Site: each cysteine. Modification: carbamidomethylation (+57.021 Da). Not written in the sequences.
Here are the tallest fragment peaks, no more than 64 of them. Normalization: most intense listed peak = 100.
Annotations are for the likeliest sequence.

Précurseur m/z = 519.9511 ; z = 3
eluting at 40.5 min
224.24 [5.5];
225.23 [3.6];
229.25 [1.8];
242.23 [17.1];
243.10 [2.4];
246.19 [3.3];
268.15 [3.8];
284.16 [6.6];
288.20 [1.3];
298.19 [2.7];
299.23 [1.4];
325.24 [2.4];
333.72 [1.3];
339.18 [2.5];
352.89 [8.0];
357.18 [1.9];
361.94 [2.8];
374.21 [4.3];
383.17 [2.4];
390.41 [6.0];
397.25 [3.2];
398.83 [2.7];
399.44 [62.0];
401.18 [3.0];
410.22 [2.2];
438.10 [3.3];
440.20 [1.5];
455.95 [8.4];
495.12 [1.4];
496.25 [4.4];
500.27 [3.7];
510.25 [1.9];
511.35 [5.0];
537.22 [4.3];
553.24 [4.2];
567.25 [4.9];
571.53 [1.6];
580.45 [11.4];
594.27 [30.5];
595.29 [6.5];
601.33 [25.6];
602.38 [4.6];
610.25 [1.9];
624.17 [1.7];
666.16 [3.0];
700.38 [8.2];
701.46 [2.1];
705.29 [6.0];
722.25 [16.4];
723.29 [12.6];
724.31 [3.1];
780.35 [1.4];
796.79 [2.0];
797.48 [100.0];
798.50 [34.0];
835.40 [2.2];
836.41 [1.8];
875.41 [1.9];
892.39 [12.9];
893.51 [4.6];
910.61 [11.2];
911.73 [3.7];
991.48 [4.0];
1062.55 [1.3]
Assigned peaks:
- 246.19: y2
- 284.16: b3
- 374.21: y3
- 511.35: b11^2+
- 537.22: y4
- 567.25: b6
- 580.45: y11^2+
- 594.27: y5
- 595.29: y5 13C
- 722.25: y6
- 835.40: y7
- 892.39: y8
- 893.51: y8 13C
- 991.48: y9
- 1062.55: y10
Proposed peptides:
  AVIDPAVGLQGYQAR 0.99
Modified residues: none; Theoretical neutral mass: 1556.8311 Da; Error: +0.2 ppm; Intensity explained: 23%; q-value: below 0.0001; From protein: Succinate--CoA ligase [ADP-forming] subunit beta (sucC, P80886); Organism: Bacillus subtilis; Precursor neutral mass: 1556.831 Da; Order not shown by the fragments: A1-I3, A14-R15

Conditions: Material from Bacillus subtilis subsp. subtilis NCIB 3610 = ATCC 6051 = DSM 10 was analysed. Recorded for this sample: strain: NCIB 3610; material: pellicle biofilm cells; time: 28 h. Peptides were generated by digestion with trypsin. Fragmentation was carried out by HCD. MS2 resolution: low (0.5 m/z tolerance).